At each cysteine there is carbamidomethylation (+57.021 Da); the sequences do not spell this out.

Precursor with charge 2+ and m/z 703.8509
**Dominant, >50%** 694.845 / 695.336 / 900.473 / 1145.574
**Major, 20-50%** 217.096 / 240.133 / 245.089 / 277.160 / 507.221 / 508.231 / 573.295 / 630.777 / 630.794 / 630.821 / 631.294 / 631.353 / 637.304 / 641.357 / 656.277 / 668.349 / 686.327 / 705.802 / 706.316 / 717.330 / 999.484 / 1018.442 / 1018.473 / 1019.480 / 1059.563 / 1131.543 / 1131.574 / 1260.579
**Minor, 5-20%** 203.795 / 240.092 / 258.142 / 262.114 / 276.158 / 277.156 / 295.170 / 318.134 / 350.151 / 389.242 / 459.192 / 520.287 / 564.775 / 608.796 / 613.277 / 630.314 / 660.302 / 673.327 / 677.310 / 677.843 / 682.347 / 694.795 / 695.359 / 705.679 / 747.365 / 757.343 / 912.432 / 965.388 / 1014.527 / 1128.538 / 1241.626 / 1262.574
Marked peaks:
* 900.473 = y7
* 694.845 = parent-H2O(2+)
* 1145.574 = y10
* 695.336 = parent-NH3(2+)
* 573.295 = y10(2+)
* 507.221 = b5
* 1131.543 = b10
* 1019.480 = b9+i
* 1018.473 = b9
* 1260.579 = b11
* 245.089 = b2-NH3
* 630.821 = y11(2+)+i
* 630.794 = b11(2+)
* 630.314 = y11(2+)
* 258.142 = y2-H2O
* 262.114 = b2
* 276.158 = y2
* 1128.538 = y10-NH3
* 389.242 = y3
* 564.775 = y10-NH3(2+)
* 1241.626 = y11-H2O
Likeliest peptide: FNSGTPREEIEK [very strong]
PTMs: none
Chemical formula: C60H95N17O22
Calculated monoisotopic mass: 1405.6838 Da
Error: +2.5 ppm
Explained intensity: 43%
Bond coverage: 6 of 11
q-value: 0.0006
Protein: Uncharacterized protein (NEF87_002620, A0ABY6HS47)
Protein positions: 40-51
Taxon: Candidatus Lokiarchaeum
Precursor neutral mass: 1405.687 Da
Order not shown by the fragments: S3-T5, P6-E9

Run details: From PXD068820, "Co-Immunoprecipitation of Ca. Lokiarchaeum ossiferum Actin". Sample species: Candidatus Lokiarchaeum ossiferum. Sample conditions: material: formaldehyde-crosslinked cell lysate; treatment: anti-Lokiactin antibody pull-down; extract: immunoprecipitation, on-bead digest. The protein sample was treated with trypsin for digestion. Spectra from timsTOF HT.